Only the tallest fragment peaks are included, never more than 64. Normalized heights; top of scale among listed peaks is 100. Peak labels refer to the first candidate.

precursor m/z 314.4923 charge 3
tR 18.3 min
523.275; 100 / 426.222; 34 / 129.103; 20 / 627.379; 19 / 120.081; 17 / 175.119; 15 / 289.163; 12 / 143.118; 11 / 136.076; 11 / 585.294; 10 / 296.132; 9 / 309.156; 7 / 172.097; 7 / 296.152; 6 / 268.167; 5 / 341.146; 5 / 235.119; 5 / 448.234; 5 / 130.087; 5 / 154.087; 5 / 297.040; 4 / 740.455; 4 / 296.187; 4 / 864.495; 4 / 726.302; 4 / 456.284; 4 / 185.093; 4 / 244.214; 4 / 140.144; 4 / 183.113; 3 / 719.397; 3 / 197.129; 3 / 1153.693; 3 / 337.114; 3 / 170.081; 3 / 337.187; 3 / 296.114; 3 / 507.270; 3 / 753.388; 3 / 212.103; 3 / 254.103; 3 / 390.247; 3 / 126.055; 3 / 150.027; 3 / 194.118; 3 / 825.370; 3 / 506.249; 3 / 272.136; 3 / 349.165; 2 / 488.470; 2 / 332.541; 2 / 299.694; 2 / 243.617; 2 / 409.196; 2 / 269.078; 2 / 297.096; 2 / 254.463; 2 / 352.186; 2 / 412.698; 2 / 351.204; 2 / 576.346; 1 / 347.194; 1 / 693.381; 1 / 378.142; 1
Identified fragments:
* 175.12 = y1
* 185.09 = b2-CH4SO
* 268.17 = int. GLP
* 272.14 = y2-NH3
* 289.16 = y2
* 347.19 = y6^2
* 349.17 = int. PHN
* 409.20 = y3-NH3
* 426.22 = y3
* 506.25 = y4-NH3
* 523.28 = y4
* 693.38 = y6
Possible sequences:
- M[Oxidation]TGLPHNR (confidence 99%)
Modified residues: oxidation on M1; Chemical formula: C38H64N14O12S; Monoisotopic mass: 940.4549 Da; Mass error: +0.2 ppm; Bond coverage: 5 of 7; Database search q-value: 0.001; From protein: Arf-GAP domain and FG repeat-containing protein 1 (AGFG1, P52594); Residues: 20-27; Observed mass: 940.455 Da

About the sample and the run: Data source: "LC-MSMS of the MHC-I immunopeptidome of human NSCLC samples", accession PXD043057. Organism of origin: Homo sapiens. No protease step here; the peptides were measured undigested. Instrument: orbitrap.